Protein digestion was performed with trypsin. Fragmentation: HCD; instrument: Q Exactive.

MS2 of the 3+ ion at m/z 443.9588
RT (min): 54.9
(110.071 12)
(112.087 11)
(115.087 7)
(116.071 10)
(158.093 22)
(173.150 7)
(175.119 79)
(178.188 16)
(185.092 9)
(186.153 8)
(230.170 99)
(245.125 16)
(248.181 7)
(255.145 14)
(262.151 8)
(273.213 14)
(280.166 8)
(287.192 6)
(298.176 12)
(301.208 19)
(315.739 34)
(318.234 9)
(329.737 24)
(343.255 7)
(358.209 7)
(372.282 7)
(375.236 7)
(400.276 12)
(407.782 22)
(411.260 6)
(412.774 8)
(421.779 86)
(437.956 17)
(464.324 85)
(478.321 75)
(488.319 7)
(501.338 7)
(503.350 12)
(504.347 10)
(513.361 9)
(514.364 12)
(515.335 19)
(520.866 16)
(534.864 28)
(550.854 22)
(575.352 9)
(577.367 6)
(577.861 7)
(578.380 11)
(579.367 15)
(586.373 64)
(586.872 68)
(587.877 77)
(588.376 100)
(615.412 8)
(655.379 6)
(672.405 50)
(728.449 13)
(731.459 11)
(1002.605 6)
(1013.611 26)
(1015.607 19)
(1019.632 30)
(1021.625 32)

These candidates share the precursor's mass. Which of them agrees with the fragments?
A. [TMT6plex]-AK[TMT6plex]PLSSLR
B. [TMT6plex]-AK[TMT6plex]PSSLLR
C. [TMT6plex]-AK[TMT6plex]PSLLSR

(C)
Matching the b and y ions to the spectrum gives 9 for A, 9 for B and 13 for C.

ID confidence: 0.99
Ions assigned:
ion	m/z
imm(R-NH3)	112.09
y1-NH3	158.09
y1	175.12
tag ion	230.17
y2-NH3	245.13
y2	262.15
a1	273.21
int(PSL-H2O)	280.17
int(PSL)	298.18
b1	301.21
b2(2+)	329.74
y3-NH3	358.21
y3	375.24
int(PSLL)	411.26
b4-H2O(2+)	412.77
b4(2+)	421.78
prec-H2O(3+)	437.96
b5(2+)	478.32
y4	488.32
y7(2+)	515.34
b6(2+)	534.86
y5	575.35
b7(2+)	578.38
y6-NH3	655.38
y6	672.41